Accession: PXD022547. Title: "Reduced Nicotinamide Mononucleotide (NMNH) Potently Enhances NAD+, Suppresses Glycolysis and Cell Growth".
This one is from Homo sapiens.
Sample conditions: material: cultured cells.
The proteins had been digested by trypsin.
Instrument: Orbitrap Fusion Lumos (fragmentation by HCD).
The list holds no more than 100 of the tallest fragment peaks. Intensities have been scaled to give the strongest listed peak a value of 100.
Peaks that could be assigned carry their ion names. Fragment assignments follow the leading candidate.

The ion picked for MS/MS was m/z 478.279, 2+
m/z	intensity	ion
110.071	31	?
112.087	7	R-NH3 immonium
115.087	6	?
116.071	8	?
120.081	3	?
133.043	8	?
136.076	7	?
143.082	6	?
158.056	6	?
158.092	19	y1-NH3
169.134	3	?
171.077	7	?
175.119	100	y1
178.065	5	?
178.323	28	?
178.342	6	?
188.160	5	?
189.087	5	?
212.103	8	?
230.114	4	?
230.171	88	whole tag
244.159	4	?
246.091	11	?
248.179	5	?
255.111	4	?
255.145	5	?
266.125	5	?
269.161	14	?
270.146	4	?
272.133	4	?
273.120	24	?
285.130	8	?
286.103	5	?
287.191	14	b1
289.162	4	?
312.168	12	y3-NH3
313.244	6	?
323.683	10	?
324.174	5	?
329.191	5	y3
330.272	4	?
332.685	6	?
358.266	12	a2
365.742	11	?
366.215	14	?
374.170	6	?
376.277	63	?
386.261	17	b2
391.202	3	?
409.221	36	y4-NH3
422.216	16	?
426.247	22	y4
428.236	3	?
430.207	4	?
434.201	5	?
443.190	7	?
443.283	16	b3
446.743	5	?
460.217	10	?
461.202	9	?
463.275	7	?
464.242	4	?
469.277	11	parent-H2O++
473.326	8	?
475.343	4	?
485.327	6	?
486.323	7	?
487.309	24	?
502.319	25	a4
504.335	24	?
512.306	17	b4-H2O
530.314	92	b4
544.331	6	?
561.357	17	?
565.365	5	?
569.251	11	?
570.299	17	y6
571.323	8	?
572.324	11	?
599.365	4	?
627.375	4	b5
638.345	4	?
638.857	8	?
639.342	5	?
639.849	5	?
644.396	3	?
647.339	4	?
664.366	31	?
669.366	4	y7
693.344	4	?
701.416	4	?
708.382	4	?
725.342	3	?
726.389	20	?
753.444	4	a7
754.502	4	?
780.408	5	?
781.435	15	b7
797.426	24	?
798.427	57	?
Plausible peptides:
1) [+229.1629]-GVGSPPGR, probability 98%
Mods: a TMT 6/10/11-plex tag on the N-terminus | Chemical formula: C38[13C]4H71N12[15N]O12 | Monoisotopic mass: 954.5450 Da | Share of listed intensity explained: 41% | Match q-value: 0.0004 | Protein: Histone-lysine N-methyltransferase NSD2 (NSD2, O96028) | Species: Homo sapiens | Order taken from the database: P6-G7